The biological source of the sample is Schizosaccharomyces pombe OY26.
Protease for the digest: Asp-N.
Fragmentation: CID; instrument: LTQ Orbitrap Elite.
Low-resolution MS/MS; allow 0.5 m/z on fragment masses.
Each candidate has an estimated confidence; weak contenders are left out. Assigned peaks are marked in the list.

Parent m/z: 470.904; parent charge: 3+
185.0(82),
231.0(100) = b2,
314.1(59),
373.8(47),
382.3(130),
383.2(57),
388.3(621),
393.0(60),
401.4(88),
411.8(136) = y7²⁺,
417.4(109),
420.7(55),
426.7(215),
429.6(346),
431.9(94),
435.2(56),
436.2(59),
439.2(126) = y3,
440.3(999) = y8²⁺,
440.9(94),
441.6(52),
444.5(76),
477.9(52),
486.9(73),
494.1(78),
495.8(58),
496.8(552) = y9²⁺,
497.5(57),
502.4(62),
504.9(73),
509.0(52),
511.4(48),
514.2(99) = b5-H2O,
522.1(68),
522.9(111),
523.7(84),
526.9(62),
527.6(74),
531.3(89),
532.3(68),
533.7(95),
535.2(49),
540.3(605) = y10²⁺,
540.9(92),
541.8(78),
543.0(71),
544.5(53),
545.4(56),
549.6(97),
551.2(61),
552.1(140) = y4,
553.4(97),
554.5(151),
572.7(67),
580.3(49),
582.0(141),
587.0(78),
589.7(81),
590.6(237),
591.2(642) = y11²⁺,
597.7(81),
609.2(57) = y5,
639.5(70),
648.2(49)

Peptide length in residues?
Residue count: 13.

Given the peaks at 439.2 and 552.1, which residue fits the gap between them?
The difference is 112.9, which corresponds to leucine or isoleucine (L/I), residue mass 113.1.

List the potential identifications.
1) DDTSIGGRGLYTR | secure, 99%

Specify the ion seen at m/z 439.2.
For m/z 439.2, the assignment is y3: the last 3 residues (YTR), charge 1+.

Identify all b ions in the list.
b2.